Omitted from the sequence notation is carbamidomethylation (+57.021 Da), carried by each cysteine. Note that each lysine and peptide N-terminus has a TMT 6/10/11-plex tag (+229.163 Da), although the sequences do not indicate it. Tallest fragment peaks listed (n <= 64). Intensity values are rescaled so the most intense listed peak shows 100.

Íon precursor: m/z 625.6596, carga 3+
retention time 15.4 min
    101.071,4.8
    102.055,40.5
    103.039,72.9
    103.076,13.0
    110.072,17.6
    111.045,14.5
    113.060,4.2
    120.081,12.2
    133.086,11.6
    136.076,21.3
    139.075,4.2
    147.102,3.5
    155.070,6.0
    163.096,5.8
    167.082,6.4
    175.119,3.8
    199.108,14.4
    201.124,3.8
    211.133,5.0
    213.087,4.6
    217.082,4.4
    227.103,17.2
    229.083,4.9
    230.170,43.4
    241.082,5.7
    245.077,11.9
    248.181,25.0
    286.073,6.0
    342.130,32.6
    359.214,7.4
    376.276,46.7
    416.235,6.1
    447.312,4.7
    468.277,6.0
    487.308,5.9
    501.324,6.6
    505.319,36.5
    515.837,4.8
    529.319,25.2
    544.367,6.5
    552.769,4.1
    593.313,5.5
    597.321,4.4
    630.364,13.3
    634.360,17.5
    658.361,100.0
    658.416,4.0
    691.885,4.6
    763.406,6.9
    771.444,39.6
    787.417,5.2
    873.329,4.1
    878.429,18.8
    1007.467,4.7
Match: EGLELPEDEEEK, 0.99
Error: +0.4 ppm
Share of listed intensity explained: 62%
Measured neutral mass: 1873.957 Da
Order not fixed by the main ion series: none
Assigned peaks: 102.055 is E immonium, 199.108 is internal-PE-CO, 217.082 is internal-ED-CO, 227.103 is internal-PE, 230.170 is intact tag, 245.077 is internal-ED, 342.130 is internal-PED, 359.214 is b1+, 376.276 is y1+, 416.235 is b2+, 487.308 is y2-H2O+, 501.324 is a3+, 505.319 is y2+, 529.319 is b3+, 552.769 is y7++, 630.364 is a4+, 634.360 is y3+, 658.361 is b4+, 763.406 is y4+, 771.444 is b5+, 878.429 is y5+, 1007.467 is y6+

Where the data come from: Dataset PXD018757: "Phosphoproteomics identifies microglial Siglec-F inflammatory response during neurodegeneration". Origin (species): Mus musculus. Sample conditions: method: TMT labelled, phosphopeptide enrichment, LC-MS/MS. The peptides come from proteins digested with trypsin. Fragmentation = HCD.